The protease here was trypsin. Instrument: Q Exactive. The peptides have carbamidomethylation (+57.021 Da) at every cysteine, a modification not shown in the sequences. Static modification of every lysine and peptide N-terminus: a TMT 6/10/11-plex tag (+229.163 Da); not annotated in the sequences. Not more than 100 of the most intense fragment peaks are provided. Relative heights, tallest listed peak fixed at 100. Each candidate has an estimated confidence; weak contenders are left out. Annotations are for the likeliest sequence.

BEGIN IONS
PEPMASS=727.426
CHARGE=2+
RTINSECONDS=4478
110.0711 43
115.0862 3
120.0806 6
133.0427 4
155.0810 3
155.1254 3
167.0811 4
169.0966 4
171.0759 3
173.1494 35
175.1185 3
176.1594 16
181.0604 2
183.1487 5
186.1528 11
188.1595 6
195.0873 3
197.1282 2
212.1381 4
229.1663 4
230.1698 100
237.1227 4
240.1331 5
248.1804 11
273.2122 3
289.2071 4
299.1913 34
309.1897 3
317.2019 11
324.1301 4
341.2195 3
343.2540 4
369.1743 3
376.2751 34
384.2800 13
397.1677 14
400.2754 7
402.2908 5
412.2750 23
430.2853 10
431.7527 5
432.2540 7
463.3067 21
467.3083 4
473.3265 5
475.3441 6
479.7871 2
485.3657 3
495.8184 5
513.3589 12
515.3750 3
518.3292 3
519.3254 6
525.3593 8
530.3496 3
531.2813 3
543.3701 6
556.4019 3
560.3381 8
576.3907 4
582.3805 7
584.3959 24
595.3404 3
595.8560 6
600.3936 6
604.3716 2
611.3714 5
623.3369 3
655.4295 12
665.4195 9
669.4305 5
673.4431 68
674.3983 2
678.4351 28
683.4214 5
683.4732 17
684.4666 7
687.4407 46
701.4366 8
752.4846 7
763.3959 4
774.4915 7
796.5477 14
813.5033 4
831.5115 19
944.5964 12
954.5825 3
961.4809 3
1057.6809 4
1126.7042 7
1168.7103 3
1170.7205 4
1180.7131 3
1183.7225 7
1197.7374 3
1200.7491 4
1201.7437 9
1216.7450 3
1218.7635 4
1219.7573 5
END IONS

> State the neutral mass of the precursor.
1452.837 Da, found by subtracting 1.00728 from the m/z and multiplying the difference by 2.

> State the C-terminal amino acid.
K = lysine.

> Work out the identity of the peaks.
y1 +K 376.2751, y2 +S 463.3067, y3 +L 576.3907, y4 +P 673.4431, y5 +T 774.4915, y6 +G 831.5115, y7 +L 944.5964, y8 +I 1057.6809, b1 +S(+79.97) 397.1677, b3 +IL 623.3369, y4-18 655.4295, y6-18 813.5033, b2-98 412.2750, b3-98 525.3593, b4-98 582.3805, b5-98 683.4214, b5-18 763.3959, a1 369.1743, a3 595.3404, prec-98^2 678.4351, whole tag 230.1698

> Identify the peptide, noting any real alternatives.
S(+79.97)ILGTPLSK, 0.99

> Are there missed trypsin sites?
Zero missed sites.

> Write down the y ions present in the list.
y1, y2, y3, y4, y5, y6, y7 and y8.

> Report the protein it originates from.
Myotubularin-related protein 10 (MTMR10, Q9NXD2), residues 751 to 759.